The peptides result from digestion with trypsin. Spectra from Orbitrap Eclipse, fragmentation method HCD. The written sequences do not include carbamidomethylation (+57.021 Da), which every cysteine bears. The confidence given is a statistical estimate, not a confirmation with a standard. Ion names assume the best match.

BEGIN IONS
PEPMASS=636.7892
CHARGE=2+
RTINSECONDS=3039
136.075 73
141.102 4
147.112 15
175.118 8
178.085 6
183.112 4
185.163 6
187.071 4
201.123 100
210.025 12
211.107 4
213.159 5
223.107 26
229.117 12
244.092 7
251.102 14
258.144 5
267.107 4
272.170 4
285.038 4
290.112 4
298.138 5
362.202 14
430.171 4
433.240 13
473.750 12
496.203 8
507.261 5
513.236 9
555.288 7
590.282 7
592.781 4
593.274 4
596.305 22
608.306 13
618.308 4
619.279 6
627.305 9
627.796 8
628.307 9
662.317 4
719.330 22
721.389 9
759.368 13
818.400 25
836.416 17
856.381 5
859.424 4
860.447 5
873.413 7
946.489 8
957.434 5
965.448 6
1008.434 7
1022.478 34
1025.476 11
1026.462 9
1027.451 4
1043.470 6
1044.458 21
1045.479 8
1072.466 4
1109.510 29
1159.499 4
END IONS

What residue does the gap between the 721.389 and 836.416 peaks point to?
The gap is 115.027, which matches aspartate (D), residue mass 115.027.

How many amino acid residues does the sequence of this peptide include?
It has 11 residues.

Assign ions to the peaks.
136.075 = imm. Y, 1022.478 = y9+, 1109.510 = y10+, 223.107 = a2+, 818.400 = y7-H2O+, 836.416 = y7+, 147.112 = y1+, 251.102 = b2+, 608.306 = y5+, 721.389 = y6+, 507.261 = y4+, 290.112 = b3-H2O+

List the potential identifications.
YSGEDLTCTVK (0.99)

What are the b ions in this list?
b2.

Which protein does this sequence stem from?
Fibronectin type III domain-containing protein 3B (Fndc3b, A0A8C2MAR2), residues 529 to 539 (other genes whose proteins hold it: 1).